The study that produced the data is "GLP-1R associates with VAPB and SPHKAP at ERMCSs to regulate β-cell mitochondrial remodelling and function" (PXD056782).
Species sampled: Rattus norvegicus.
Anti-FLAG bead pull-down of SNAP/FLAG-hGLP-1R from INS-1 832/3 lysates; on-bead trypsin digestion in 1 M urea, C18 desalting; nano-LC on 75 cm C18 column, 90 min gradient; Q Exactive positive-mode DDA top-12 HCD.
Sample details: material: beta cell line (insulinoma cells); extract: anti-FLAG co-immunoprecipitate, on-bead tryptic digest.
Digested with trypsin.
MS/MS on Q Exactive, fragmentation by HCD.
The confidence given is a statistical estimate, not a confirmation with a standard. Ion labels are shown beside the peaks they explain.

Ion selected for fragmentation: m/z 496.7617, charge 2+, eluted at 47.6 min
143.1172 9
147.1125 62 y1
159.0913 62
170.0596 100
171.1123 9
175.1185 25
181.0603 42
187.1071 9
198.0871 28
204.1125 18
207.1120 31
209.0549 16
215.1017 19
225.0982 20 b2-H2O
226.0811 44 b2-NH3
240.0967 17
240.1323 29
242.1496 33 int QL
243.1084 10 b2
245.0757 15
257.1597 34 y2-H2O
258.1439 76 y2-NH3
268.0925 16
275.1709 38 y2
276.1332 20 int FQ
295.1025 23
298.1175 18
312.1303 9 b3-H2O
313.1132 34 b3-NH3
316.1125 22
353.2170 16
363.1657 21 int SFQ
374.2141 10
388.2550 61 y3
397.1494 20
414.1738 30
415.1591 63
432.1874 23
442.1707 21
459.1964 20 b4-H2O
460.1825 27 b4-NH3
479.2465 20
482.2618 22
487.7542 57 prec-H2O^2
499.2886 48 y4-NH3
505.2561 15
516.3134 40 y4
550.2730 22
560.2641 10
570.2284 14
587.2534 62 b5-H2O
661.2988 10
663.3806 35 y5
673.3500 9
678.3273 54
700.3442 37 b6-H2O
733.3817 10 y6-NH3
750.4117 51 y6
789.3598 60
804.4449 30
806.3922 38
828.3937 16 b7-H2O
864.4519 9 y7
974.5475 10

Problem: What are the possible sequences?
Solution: {"QNSFQLQK": "99%"}

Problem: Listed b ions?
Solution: b2.